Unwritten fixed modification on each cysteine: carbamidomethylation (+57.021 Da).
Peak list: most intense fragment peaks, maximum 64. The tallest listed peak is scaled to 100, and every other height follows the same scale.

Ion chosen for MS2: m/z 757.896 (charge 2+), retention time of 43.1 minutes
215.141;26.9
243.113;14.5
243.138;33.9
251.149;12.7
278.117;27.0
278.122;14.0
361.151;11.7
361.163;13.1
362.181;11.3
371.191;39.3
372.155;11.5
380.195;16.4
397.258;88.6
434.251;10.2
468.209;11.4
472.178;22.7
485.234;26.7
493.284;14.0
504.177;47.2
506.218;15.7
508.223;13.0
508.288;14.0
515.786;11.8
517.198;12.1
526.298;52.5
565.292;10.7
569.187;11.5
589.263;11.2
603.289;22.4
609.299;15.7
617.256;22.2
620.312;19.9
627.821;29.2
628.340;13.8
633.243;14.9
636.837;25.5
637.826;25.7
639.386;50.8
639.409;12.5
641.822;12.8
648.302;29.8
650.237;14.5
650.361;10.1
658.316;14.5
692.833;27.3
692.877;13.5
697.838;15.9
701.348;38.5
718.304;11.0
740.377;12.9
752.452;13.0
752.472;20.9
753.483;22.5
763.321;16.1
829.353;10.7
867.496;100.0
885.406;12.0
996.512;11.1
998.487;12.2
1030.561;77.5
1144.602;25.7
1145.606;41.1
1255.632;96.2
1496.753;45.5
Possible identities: {"LEQNYDLIEHLK": "99%"}
Formula: C68H107N17O22; Theoretical neutral mass: 1513.7777 Da; Bond coverage: 9 of 11; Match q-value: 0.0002; Order not fixed by the main ion series: H10-K12
Assignments:
215.141  a2
243.138  b2
251.149  HL internal
278.117  NY internal
362.181  IEH-H2O internal
371.191  b3
372.155  EQN internal
380.195  IEH internal
397.258  y3
434.251  y7++
468.209  b4-NH3
485.234  b4
508.288  y4-H2O
515.786  y8++
526.298  y4
627.821  y10-H2O++
636.837  y10++
639.386  y5
648.302  b5
692.833  y11-NH3++
701.348  y11++
752.472  y6
763.321  b6
867.496  y7
1030.561  y8
1144.602  y9
1255.632  y10-NH3

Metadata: Recorded for this sample: extract: PBS wash with protease inhibitors. Digested with trypsin. Run on timsTOF Pro.